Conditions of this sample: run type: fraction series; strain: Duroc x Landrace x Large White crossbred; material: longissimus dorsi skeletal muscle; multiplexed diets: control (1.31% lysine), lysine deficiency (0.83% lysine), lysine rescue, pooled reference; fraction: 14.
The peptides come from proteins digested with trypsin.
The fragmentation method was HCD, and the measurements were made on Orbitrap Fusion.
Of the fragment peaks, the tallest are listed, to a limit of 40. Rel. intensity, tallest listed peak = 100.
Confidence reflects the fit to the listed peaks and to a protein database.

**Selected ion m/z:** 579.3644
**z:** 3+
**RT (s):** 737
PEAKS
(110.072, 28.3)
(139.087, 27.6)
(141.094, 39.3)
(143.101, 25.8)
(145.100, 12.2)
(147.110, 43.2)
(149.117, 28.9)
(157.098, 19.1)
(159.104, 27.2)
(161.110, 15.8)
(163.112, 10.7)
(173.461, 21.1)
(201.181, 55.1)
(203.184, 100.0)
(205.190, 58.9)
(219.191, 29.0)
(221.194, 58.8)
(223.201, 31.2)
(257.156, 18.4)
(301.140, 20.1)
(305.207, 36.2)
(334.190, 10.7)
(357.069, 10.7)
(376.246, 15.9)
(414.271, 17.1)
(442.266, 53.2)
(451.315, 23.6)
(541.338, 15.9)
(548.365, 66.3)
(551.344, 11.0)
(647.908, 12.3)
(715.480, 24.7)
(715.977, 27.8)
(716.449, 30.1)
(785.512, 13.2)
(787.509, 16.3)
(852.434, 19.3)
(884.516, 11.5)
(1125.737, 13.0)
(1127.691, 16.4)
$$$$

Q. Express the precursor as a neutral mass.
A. First m/z − 1.00728, then × 3: 1735.071 Da.

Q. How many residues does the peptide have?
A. Peptide length = 7 residues.

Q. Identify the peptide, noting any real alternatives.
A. [+304.2054]-HVSQK[+304.2054]PK[+304.2054] (0.98)

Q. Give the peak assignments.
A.
110.072 → immonium H
305.207 → intact tag
414.271 → a(1)
442.266 → b(1)
451.315 → y(1)
541.338 → b(2)
548.365 → y(2)
647.908 → y(6)++